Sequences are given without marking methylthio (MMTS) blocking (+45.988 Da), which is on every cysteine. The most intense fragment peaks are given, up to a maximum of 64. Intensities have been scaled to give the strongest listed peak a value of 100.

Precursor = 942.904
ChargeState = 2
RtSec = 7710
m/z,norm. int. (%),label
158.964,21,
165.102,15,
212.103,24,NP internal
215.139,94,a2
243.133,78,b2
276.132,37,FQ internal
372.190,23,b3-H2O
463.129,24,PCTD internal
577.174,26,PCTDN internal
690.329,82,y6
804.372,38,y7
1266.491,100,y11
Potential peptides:
1. ELFQTPCTDNPTTDEK (90%)
PTMs: only the fixed ones
Chemical formula: C78H121N19O31S2
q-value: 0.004
Protein: Proliferation marker protein Ki-67 (MKI67, P46013)
Species: Homo sapiens
Neutral mass: 1883.793 Da
Stretches of unproven order: E1-L2, F3-T5, P6-D9, P11-K16

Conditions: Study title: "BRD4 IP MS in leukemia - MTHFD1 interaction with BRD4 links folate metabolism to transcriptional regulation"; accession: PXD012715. This sample is of Homo sapiens origin. For digestion, trypsin was used. The mass spectrometer used was Q Exactive, with HCD as the fragmentation method.